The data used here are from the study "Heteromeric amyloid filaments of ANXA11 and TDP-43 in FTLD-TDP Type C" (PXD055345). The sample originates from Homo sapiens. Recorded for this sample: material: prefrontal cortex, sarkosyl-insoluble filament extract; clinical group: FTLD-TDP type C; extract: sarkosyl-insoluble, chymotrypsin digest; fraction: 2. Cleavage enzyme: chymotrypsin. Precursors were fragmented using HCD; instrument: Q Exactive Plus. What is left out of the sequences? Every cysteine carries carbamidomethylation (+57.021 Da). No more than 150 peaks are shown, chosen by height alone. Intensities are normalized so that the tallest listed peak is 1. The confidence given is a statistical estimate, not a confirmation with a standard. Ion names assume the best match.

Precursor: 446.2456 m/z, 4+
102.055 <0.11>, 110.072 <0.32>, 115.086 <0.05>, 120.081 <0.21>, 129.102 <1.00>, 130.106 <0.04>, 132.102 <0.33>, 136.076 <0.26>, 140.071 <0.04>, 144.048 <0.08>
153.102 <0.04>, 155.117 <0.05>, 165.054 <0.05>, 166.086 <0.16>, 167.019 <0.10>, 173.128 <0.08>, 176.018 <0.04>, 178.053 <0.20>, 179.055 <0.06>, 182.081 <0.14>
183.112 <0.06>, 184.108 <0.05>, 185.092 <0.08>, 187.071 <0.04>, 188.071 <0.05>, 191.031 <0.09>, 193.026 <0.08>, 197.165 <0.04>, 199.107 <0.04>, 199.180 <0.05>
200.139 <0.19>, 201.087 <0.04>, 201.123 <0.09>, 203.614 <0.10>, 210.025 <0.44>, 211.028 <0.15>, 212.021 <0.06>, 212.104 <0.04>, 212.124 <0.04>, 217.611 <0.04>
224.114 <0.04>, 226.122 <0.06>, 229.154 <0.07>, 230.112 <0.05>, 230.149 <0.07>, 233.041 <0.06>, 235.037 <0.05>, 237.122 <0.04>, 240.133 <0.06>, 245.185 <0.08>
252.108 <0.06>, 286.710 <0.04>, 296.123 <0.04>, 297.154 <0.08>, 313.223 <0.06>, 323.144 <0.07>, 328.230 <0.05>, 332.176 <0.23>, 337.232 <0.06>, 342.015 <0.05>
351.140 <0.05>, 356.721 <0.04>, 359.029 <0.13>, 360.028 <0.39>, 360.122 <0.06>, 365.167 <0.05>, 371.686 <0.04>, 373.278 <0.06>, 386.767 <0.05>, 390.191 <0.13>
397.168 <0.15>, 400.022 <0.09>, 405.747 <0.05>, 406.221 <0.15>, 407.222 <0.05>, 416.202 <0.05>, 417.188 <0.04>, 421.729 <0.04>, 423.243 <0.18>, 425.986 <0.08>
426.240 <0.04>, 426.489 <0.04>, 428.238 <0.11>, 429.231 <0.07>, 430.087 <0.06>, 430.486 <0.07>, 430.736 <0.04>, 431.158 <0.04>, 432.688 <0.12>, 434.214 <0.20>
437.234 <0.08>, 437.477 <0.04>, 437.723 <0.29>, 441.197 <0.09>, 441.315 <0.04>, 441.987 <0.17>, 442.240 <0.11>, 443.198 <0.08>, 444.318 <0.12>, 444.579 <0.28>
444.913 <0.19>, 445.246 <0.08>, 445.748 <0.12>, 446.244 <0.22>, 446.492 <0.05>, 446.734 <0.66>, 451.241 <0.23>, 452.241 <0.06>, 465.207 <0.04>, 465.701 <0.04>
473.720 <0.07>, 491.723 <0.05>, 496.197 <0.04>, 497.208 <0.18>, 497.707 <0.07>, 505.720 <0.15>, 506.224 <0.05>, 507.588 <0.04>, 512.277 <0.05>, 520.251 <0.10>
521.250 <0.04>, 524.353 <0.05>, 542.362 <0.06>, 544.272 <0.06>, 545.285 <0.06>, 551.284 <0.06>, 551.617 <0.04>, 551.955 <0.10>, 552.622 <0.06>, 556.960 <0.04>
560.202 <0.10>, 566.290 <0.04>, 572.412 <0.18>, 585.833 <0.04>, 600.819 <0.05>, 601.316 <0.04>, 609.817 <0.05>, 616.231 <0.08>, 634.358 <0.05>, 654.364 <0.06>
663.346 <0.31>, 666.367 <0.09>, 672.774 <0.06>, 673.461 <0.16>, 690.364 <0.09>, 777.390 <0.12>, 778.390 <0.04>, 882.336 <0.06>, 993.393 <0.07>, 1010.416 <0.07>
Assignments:
* 132.102 = y1+
* 110.072 = imm. H
* 444.579 = y12+++
* 451.241 = b4+
* 446.244 = precursor++++
* 434.214 = b4-NH3+
* 200.139 = b2+
* 444.913 = y12+++ isotope
* 497.208 = b9-NH3++
* 423.243 = a4+
* 572.412 = y5+
* 441.987 = precursor-NH3++++
* 673.461 = y6+
* 505.720 = b9++
* 397.168 = b7-NH3++
* 432.688 = b8-NH3++
* 444.318 = y4+
* 102.055 = imm. E
* 442.240 = precursor-NH3++++ isotope
* 560.202 = int. PM[+15.9949]DAE
* 551.955 = y15+++
* 441.197 = b8++
* 666.367 = y12++
* 297.154 = b3-NH3+
* 245.185 = y2+
* 445.246 = y12+++ 2nd isotope
* 323.144 = int. ANH
* 497.707 = b9-NH3++ isotope
* 993.393 = b9-NH3+
* 313.223 = int. AKL
* 373.278 = y3+
* 360.122 = int. PM[+15.9949]D
* 226.122 = b4++
* 337.232 = y6++
* 183.112 = b2-NH3+
* 452.241 = b4+ isotope
* 506.224 = b9++ isotope
* 446.492 = precursor++++ isotope
* 328.230 = y6-H2O++
* 386.767 = y7++
* 496.197 = int. NHPM[+15.9949]
* 441.315 = int. KAKL
* 431.158 = int. PM[+15.9949]DA
* 217.611 = b4-NH3++
* 286.710 = y5++
Interpretation: KANHPM[+15.9949]DAEVTKAKLL
How sure: very strong, 99%
Molecular formula: C77H132N22O24S | Calculated mass: 1780.9506 Da | Error: +1.5 ppm | Explained intensity: 34% | From protein: AP-2 complex subunit alpha-1 (AP2A1, O95782) | Residues: 894-909 | Protein's organism: Homo sapiens | Neutral mass: 1780.953 Da | Residues whose order the peaks leave open: N3-H4, P5-A8